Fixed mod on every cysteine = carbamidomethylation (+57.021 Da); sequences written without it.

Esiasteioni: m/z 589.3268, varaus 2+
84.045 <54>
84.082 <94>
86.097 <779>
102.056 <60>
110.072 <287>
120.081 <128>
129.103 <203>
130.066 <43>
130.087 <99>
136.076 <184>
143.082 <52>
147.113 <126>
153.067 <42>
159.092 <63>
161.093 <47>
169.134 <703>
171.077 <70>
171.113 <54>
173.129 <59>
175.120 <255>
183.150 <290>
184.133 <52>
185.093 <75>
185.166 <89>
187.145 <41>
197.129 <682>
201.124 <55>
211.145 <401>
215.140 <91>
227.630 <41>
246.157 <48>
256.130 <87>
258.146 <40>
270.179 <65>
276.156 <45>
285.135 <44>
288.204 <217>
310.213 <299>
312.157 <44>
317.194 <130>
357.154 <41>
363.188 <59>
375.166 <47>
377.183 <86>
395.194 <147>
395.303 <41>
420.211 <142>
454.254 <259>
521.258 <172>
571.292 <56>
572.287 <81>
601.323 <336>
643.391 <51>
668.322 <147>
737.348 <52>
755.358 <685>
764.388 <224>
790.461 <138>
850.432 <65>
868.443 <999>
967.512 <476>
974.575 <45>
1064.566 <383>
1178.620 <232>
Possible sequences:
1. LPVISFTGSEK - 99%
Elemental formula: C54H88N12O17
Theoretical neutral mass: 1176.6390 Da
Explained intensity: 65%
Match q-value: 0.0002
Source protein: NADP-dependent glyceraldehyde-3-phosphate dehydrogenase (gapN, A0ABY3YYS0)
Protein positions: 222-232
Species: Streptomyces rimosus
Precursor neutral mass: 1176.639 Da
Stretches of unproven order: none
Ion assignments:
y1: 147.113
y2: 276.156
y3: 363.188
y4: 420.211
y5: 521.258
y6: 668.322
y7: 755.358
y8: 868.443
y9: 967.512
y10: 1064.566
b2: 211.145
b3: 310.213
y1-H2O: 129.103
y1-NH3: 130.087
y2-H2O: 258.146
y7-H2O: 737.348
y8-H2O: 850.432
a2: 183.150
internal PV-CO: 169.134
internal IS-CO: 173.129
internal PV: 197.129
internal IS: 201.124
E-H2O immonium: 84.045
K-NH3 immonium: 84.082
L/I immonium: 86.097
E immonium: 102.056
F immonium: 120.081

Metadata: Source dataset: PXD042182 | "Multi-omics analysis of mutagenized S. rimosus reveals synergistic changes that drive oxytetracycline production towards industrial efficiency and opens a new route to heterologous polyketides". The sample comes from Streptomyces rimosus subsp. rimosus. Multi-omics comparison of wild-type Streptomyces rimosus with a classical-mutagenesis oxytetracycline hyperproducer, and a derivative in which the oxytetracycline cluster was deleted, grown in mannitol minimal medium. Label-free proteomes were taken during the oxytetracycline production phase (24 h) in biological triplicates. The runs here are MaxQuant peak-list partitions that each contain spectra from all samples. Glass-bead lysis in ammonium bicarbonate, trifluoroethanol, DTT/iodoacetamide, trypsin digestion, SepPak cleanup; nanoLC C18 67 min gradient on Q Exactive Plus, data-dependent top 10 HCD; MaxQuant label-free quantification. Sample details: material: cells. The digestion used trypsin. Processing: isotope clusters collapsed and converted to charge 1; other peaks left as measured.